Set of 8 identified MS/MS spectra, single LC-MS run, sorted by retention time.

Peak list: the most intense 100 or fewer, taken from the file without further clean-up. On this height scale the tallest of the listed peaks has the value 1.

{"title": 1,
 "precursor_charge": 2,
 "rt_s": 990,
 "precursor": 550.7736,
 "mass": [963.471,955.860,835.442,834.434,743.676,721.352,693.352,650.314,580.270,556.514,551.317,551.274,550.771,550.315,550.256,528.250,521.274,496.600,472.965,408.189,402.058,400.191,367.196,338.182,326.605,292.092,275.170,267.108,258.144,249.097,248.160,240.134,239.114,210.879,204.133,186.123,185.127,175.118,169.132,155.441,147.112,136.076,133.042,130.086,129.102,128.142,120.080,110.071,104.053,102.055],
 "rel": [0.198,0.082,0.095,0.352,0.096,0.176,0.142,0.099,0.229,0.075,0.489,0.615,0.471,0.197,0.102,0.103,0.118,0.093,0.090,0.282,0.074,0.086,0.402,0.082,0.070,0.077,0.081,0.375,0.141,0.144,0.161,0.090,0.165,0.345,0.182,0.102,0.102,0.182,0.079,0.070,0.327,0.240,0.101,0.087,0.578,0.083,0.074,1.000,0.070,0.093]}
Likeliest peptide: HELAEIC(cam)TK
Confidence: 0.99
Next best: nothing close
Modified residues: carbamidomethylation on C7; Theoretical neutral mass: 1099.5332 Da; Bond coverage: 8 of 8; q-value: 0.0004; Precursor neutral mass: 1099.533 Da; Residues whose order the peaks leave open: none
Fragment annotation:
102.06  imm(E)
110.07  imm(H)
129.10  y(1)-H2O
130.09  y(1)-NH3
133.04  imm(C(cam))
147.11  y(1)
185.13  LA internal
239.11  a(2)
248.16  y(2)
249.10  b(2)-H2O
267.11  b(2)
408.19  y(3)
521.27  y(4)
550.77  p++
551.27  p++ iso1
580.27  b(5)
650.31  y(5)
693.35  b(6)
721.35  y(6)
834.43  y(7)
835.44  y(7) iso1
963.47  y(8)

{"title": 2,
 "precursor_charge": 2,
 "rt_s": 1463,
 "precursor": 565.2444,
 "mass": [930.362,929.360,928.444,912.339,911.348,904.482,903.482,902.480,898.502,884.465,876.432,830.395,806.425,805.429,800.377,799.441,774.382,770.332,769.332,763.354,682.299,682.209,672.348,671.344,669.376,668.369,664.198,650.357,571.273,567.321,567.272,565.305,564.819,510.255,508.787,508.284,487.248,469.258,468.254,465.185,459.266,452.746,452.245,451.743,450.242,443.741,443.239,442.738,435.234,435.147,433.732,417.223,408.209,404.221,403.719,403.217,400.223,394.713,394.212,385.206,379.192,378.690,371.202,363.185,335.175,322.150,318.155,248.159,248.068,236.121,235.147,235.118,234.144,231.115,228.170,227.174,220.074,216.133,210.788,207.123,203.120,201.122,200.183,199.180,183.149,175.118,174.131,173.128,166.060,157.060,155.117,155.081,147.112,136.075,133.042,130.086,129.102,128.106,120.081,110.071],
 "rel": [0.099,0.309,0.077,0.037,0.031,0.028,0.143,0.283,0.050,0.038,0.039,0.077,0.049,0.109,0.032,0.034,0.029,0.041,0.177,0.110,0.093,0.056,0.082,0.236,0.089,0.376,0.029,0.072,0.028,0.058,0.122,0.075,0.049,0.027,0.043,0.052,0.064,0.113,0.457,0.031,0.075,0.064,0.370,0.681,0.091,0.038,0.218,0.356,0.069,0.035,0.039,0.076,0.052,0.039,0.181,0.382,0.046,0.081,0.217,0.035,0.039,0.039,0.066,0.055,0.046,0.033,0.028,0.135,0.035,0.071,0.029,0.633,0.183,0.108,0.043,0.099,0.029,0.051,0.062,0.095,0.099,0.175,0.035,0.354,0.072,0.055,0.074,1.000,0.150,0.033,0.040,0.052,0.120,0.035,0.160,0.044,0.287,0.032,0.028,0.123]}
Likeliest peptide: SIC(cam)SDGFDTK
Confidence: 0.99
Next best: nothing close
Modified residues: carbamidomethylation on C3; Theoretical neutral mass: 1128.4757 Da; Bond coverage: 8 of 9; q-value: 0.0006; Precursor neutral mass: 1128.474 Da; Residues whose order the peaks leave open: S1-I2
Fragment annotation:
120.08  imm(F)
129.10  y(1)-H2O
130.09  y(1)-NH3
133.04  imm(C(cam))
147.11  y(1)
173.13  a(2)
174.13  a(2) iso1
201.12  b(2)
248.16  y(2)
363.19  y(3)
435.15  DGFD internal
465.19  y(8)++
510.26  y(4)
567.27  y(5)
682.30  y(6)
769.33  y(7)
770.33  y(7) iso1
911.35  y(8)-H2O
912.34  y(8)-NH3
929.36  y(8)
930.36  y(8) iso1

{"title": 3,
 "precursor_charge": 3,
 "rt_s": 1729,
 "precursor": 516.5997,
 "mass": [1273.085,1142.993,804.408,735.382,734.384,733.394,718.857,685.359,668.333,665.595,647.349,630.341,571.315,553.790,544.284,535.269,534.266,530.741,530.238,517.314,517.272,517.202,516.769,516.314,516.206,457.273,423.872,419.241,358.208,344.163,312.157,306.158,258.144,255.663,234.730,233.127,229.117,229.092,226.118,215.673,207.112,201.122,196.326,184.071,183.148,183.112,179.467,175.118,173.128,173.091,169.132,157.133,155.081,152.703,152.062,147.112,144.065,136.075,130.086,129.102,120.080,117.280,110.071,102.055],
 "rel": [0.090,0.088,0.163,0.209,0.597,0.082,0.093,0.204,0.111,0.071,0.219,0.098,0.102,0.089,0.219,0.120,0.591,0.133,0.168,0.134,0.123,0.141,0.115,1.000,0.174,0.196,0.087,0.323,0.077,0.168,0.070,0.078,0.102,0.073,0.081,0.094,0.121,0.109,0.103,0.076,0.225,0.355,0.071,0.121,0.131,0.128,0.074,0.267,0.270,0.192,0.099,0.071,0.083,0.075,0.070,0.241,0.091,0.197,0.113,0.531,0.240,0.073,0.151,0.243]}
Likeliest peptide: KGTAVNNESIDIMR
Confidence: 0.99
Next best: nothing close
Modified residues: none; Theoretical neutral mass: 1546.7773 Da; Bond coverage: 10 of 13; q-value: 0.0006; Precursor neutral mass: 1546.777 Da; Residues whose order the peaks leave open: K1-A4
Fragment annotation:
102.06  imm(E)
175.12  y(1)
306.16  y(2)
358.21  b(4)
419.24  y(3)
457.27  b(5)
534.27  y(4)
535.27  y(4) iso1
571.32  b(6)
647.35  y(5)
668.33  b(7)-NH3
685.36  b(7)
734.38  y(6)
735.38  y(6) iso1

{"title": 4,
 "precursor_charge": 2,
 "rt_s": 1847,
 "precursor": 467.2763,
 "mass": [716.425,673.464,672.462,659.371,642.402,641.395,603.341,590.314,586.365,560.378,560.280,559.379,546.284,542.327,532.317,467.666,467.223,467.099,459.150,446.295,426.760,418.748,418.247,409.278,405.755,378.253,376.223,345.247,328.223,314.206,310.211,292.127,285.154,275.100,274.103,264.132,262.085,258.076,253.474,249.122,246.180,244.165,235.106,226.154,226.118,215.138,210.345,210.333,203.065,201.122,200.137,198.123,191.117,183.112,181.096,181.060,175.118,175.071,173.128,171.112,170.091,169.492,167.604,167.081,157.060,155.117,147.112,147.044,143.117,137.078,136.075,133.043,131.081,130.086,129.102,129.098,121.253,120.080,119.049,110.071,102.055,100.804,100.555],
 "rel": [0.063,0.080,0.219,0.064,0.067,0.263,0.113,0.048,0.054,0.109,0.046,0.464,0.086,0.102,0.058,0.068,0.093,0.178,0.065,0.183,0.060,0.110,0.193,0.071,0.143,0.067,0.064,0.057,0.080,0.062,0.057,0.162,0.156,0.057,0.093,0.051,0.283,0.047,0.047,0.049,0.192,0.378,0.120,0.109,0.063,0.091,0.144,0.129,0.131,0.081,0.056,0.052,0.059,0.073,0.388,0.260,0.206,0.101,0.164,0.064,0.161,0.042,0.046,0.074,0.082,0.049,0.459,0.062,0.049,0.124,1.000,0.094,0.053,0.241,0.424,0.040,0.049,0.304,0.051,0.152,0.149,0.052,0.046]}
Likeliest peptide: NM(ox)ILTVVK
Confidence: 0.99
Next best: nothing close
Modified residues: oxidation on M2; Theoretical neutral mass: 932.5365 Da; Bond coverage: 6 of 7; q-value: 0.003; Precursor neutral mass: 932.538 Da; Residues whose order the peaks leave open: N1-M2
Fragment annotation:
129.10  y(1)-H2O
130.09  y(1)-NH3
147.11  y(1)
215.14  y(4)-NH3++
246.18  y(2)
262.09  b(2)
314.21  LTV internal
328.22  y(3)-NH3
345.25  y(3)
446.30  y(4)
559.38  y(5)
560.38  y(5) iso1
672.46  y(6)
673.46  y(6) iso1

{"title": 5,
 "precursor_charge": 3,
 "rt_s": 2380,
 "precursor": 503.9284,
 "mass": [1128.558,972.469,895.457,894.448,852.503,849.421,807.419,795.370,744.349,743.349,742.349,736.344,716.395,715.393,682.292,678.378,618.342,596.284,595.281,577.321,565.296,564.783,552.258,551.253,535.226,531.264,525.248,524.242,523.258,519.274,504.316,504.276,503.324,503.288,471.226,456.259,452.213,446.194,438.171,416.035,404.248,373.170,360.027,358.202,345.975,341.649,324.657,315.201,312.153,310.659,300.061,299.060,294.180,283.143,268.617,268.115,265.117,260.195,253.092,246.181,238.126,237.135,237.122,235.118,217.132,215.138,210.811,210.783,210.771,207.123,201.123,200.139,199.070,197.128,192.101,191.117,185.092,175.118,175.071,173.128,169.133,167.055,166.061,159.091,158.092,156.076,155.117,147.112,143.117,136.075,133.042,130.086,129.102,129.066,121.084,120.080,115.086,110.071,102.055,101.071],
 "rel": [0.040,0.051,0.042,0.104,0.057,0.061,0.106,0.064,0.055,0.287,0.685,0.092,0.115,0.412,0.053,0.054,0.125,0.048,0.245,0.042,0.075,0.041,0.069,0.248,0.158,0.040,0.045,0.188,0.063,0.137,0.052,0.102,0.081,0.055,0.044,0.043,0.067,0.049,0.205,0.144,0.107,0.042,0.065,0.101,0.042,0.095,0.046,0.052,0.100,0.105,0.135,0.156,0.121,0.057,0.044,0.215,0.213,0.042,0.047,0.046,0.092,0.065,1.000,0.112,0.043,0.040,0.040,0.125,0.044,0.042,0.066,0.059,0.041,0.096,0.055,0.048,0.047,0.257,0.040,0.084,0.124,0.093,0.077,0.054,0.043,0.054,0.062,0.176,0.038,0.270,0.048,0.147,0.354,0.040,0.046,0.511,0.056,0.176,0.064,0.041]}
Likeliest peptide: ANHDIPFPVDGTVK
Confidence: 0.99
Next best: nothing close
Modified residues: none; Theoretical neutral mass: 1508.7623 Da; Bond coverage: 9 of 13; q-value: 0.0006; Precursor neutral mass: 1508.763 Da; Residues whose order the peaks leave open: A1-D4, G11-T12
Fragment annotation:
110.07  imm(H)
120.08  imm(F)
121.08  imm(F) iso1
129.10  y(1)-H2O
130.09  y(1)-NH3
147.11  y(1)
158.09  a(2)
246.18  y(2)
312.15  PVD internal
324.66  b(6)++
358.20  y(7)++
373.17  VDGT internal
404.25  y(4)
438.17  b(4)
519.27  y(5)
523.26  a(5)
551.25  b(5)
552.26  b(5) iso1
618.34  y(6)
715.39  y(7)
716.40  y(7) iso1
795.37  b(7)

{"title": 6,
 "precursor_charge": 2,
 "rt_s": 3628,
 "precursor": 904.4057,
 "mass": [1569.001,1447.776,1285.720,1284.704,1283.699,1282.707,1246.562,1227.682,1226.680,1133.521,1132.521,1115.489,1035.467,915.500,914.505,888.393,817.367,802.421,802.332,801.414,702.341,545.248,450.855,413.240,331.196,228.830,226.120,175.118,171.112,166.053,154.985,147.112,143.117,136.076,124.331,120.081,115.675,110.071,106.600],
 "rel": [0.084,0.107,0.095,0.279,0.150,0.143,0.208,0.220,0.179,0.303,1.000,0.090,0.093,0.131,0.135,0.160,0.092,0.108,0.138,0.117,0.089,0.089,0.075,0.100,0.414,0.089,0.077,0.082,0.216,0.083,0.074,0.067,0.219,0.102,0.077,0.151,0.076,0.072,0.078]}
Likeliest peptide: GIEDFNPFADENQPSK
Confidence: 0.90
Next best: nothing close
Modified residues: none; Theoretical neutral mass: 1806.8061 Da; Bond coverage: 9 of 15; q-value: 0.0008; Precursor neutral mass: 1806.797 Da; Residues whose order the peaks leave open: G1-I2, E3-F5, E11-Q13, P14-S15
Fragment annotation:
120.08  imm(F)
143.12  a(2)
147.11  y(1)
171.11  b(2)
331.20  y(3)
702.34  y(6)
817.37  y(7)
888.39  y(8)
1035.47  y(9)
1115.49  y(10)-NH3
1132.52  y(10)
1133.52  y(10) iso1
1246.56  y(11)

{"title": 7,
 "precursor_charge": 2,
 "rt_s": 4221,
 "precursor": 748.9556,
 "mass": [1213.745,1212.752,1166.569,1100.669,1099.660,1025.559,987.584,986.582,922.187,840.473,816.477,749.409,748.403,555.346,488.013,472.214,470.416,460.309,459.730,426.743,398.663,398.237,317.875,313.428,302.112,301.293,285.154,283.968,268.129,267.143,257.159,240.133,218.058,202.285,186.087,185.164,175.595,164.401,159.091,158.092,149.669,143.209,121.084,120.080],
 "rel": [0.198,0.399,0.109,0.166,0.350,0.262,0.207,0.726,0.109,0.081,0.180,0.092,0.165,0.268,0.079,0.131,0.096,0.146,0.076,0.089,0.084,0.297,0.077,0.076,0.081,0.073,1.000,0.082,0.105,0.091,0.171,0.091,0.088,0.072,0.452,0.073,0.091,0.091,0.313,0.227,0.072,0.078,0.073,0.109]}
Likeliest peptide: NAVLLGLEQVSIIK
Confidence: 0.90
Next best: nothing close
Modified residues: none; Theoretical neutral mass: 1495.8974 Da; Bond coverage: 6 of 13; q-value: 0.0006; Precursor neutral mass: 1495.897 Da; Residues whose order the peaks leave open: N1-A2, G6-L7, E8-V10, S11-K14
Fragment annotation:
158.09  a(2)
186.09  b(2)
257.16  a(3)
267.14  b(3)-H2O
268.13  b(3)-NH3
285.15  b(3)
398.24  b(4)
460.31  y(4)
816.48  y(7)
986.58  y(9)
987.58  y(9) iso1
1099.66  y(10)
1100.67  y(10) iso1
1212.75  y(11)
1213.75  y(11) iso1

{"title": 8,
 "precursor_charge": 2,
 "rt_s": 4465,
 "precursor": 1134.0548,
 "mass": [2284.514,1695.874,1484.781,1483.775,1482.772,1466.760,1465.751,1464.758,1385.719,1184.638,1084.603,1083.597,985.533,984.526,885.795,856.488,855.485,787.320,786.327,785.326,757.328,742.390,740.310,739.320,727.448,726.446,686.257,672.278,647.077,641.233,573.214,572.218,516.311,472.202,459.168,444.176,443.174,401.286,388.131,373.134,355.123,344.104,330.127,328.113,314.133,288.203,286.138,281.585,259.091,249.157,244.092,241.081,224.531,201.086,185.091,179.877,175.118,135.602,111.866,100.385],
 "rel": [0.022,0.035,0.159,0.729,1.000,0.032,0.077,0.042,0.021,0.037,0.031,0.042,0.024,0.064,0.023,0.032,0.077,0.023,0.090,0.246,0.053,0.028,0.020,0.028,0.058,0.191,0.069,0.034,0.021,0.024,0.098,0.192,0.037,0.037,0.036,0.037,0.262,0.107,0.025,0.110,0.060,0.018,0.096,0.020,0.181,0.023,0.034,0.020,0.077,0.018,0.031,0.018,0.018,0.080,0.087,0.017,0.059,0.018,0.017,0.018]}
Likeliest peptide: (ac)-AAEEENVPSNTVEEPLDLIR
Confidence: 0.99
Next best: nothing close
Modified residues: acetylation on the N-terminus; Theoretical neutral mass: 2266.0965 Da; Bond coverage: 16 of 19; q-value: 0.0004; Precursor neutral mass: 2266.095 Da; Residues whose order the peaks leave open: A1-A2, S9-N10, P15-L16
Fragment annotation:
175.12  y(1)
185.09  b(2)
201.09  AE internal
241.08  EE-H2O internal
244.09  EN internal
259.09  EE internal
286.14  a(3)
288.20  y(2)
314.13  b(3)
330.13  AEE internal
355.12  EEN-H2O internal
373.13  EEN internal
388.13  EEE internal
401.29  y(3)
443.17  b(4)
444.18  b(4) iso1
459.17  AEEE internal
472.20  EENV internal
516.31  y(4)
572.22  b(5)
686.26  b(6)
726.45  y(6)
727.45  y(6) iso1
757.33  a(7)
785.33  b(7)
786.33  b(7) iso1
855.49  y(7)
856.49  y(7) iso1
984.53  y(8)
985.53  y(8) iso1
1083.60  y(9)
1084.60  y(9) iso1
1184.64  y(10)
1385.72  y(12)
1464.76  y(13)-H2O
1465.75  y(13)-NH3
1466.76  y(13)-NH3 iso1
1482.77  y(13)
1483.78  y(13) iso1
1484.78  y(13) iso2
1695.87  y(15)

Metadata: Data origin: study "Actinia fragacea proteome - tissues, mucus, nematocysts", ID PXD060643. Species: Actinia fragacea. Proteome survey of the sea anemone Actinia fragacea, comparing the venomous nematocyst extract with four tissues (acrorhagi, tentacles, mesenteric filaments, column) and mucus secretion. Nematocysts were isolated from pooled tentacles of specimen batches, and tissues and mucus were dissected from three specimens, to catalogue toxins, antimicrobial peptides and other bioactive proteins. The sample: extract: SDT buffer protein extract, trypsin digest. The protease here was trypsin. The instrument in this experiment was Q Exactive HF.